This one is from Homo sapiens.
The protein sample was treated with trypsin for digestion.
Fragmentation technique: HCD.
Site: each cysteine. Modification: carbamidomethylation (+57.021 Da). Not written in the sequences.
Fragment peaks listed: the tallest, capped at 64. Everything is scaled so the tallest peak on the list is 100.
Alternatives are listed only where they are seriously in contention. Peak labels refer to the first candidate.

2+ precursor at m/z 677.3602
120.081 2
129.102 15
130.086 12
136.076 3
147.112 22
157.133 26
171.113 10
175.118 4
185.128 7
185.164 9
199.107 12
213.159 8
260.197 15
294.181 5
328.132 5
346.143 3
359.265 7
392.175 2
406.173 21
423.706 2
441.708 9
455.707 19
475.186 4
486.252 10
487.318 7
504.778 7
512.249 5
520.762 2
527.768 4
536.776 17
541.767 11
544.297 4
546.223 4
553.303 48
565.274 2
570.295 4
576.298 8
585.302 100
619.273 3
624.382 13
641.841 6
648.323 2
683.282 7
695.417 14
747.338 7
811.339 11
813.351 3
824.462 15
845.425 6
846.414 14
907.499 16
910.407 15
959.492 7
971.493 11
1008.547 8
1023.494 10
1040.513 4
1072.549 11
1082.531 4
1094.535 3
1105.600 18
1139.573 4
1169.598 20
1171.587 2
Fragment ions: 129.10 is y1-H2O | 130.09 is y1-NH3 | 147.11 is y1 | 157.13 is a2 | 171.11 is int PT-CO | 185.13 is b2 | 185.16 is int VI-CO | 199.11 is int PT | 213.16 is int VI | 260.20 is y2 | 328.13 is int PTM[Oxidation]-H2O | 346.14 is int PTM[Oxidation] | 359.27 is y3 | 475.19 is int PTM[Oxidation]E | 486.25 is y8++ | 487.32 is y4 | 504.78 is y9-CH4SO++ | 512.25 is b5-H2O | 527.77 is y9-H2O++ | 536.78 is y9++ | 546.22 is int PTM[Oxidation]EA | 553.30 is y10-CH4SO++ | 576.30 is y10-H2O++ | 585.30 is y10++ | 624.38 is y5 | 641.84 is y11++ | 683.28 is int PTM[Oxidation]EAH | 695.42 is y6 | 824.46 is y7 | 907.50 is y8-CH4SO | 971.49 is y8 | 1008.55 is y9-CH4SO | 1072.55 is y9 | 1094.54 is b10 | 1105.60 is y10-CH4SO | 1169.60 is y10
Sequence: ALPTM[Oxidation]EAHQVIK
Estimated confidence: 0.99
Not ruled out: none
PTMs: oxidation on M5
Formula: C59H100N16O18S
Calculated mass: 1352.7122 Da
Precursor mass error: -4.7 ppm
Cleavages seen: 11 of 11
Protein match: E3 ubiquitin-protein ligase MYCBP2 (MYCBP2, O75592)
Protein positions: 3334-3345
Neutral mass: 1352.706 Da
Stretches of unproven order: none